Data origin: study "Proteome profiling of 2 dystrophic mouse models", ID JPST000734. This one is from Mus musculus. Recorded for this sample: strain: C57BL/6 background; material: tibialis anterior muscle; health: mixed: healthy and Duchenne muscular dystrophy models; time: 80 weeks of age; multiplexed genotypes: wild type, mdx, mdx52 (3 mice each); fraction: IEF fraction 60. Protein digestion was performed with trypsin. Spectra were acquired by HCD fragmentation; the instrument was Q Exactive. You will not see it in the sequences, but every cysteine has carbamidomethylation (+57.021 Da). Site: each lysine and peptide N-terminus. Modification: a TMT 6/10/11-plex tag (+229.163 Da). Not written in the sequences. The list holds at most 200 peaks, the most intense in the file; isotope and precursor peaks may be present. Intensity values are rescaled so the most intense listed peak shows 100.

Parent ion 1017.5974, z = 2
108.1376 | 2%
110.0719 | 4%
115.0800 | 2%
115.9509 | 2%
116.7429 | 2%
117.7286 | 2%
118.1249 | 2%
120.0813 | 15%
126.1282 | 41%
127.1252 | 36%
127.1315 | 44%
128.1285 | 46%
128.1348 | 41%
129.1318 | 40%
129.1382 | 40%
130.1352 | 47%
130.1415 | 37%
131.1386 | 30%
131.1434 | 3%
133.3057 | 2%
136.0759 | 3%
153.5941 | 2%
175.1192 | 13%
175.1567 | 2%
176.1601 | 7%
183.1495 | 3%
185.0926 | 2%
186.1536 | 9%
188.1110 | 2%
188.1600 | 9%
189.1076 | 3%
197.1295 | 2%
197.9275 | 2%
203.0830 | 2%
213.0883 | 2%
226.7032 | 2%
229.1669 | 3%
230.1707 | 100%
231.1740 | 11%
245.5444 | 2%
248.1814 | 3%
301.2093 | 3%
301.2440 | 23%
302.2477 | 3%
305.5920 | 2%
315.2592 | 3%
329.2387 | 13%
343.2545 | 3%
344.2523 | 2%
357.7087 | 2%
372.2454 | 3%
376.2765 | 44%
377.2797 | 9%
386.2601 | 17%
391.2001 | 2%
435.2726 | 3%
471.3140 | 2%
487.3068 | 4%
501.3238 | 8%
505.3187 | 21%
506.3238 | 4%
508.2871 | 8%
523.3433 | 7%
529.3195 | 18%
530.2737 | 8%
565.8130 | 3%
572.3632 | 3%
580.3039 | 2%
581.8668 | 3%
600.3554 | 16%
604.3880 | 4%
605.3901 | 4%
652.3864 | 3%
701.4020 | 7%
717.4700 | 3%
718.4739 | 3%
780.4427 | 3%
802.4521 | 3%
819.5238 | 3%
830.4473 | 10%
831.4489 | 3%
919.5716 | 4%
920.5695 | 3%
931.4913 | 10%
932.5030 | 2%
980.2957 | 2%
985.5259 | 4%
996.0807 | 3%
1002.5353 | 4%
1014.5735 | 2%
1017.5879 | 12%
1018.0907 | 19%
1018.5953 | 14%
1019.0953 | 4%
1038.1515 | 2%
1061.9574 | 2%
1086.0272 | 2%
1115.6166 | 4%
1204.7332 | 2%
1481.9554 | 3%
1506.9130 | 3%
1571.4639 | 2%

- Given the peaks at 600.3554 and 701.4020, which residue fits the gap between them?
  Gap 101.0466: threonine (T), residue mass 101.0477.

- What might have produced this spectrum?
  VGE[+14.0157]ATETALTTLVEK
ID confidence: 0.90

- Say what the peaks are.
  126.1282 reporter | 127.1252 reporter | 127.1315 reporter | 128.1285 reporter | 128.1348 reporter | 129.1318 reporter | 129.1382 reporter | 130.1352 reporter | 130.1415 reporter | 131.1386 reporter | 131.1434 reporter | 230.1707 tag ion | 231.1740 tag ion 13C | 301.2440 a1 | 302.2477 a1 13C | 329.2387 b1 | 376.2765 y1 | 377.2797 y1 13C | 386.2601 b2 | 487.3068 y2-H2O | 501.3238 a3 | 505.3187 y2 | 506.3238 y2 13C | 529.3195 b3 | 572.3632 a4 | 600.3554 b4 | 604.3880 y3 | 701.4020 b5 | 717.4700 y4 | 718.4739 y4 13C | 802.4521 a6 | 830.4473 b6 | 831.4489 b6 13C | 919.5716 y6 | 920.5695 y6 13C | 931.4913 b7 | 932.5030 b7 13C | 1002.5353 b8 | 1017.5879 parent^2+ | 1018.0907 parent^2+ 13C | 1018.5953 parent^2+ 13C2 | 1019.0953 parent^2+ 13C3 | 1115.6166 b9 | 1204.7332 y9

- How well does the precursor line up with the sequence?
  Expected m/z 1017.5904; deviation +6.9 ppm.

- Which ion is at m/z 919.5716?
  The peak at m/z 919.5716 is assigned to y6, which represents the last 6 residues (TTLVEK), charge 1+.